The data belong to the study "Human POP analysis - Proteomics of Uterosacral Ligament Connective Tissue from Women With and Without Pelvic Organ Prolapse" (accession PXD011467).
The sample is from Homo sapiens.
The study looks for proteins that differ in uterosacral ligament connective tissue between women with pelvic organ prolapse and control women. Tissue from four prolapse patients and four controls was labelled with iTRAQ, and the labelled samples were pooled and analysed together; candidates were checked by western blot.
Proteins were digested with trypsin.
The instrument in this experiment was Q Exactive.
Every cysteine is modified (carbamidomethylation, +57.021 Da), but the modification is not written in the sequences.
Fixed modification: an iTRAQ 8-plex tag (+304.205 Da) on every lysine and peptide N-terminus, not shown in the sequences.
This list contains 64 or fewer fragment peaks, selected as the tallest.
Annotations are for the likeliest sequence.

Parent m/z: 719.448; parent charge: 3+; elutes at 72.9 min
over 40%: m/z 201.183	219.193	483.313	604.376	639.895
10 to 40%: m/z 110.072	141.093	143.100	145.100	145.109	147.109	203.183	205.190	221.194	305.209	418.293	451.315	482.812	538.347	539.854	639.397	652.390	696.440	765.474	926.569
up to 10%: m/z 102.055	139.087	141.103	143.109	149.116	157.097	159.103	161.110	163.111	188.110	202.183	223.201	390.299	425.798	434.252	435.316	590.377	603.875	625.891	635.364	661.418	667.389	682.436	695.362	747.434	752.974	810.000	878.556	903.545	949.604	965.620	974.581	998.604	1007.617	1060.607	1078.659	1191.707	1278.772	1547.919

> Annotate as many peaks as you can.
483.313 = b3++, 639.895 = b6++, 604.376 = b5++, 696.440 = b7++, 652.390 = y3, 451.315 = y1, 538.347 = y2, 418.293 = b1, 765.474 = y4, 539.854 = b4++, 305.209 = whole tag, 425.798 = b2++, 661.418 = int KDL, 965.620 = b3, 878.556 = y5, 635.364 = y3-NH3, 949.604 = y6, 390.299 = a1, 752.974 = b8++, 1278.772 = b6, 810.000 = b9++, 1191.707 = y8, 102.055 = imm(E)

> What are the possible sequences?
LKDLEALLNSK [0.99]

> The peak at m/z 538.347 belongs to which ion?
The peak at m/z 538.347 is assigned to y2, which represents the last 2 residues (SK), charge 1+.

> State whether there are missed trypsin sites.
It contains 1, located after K2.

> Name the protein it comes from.
Prelamin-A/C (LMNA, P02545), residues 134 to 144.

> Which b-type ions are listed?
b1, b2, b3, b4, b5, b6, b7, b8 and b9.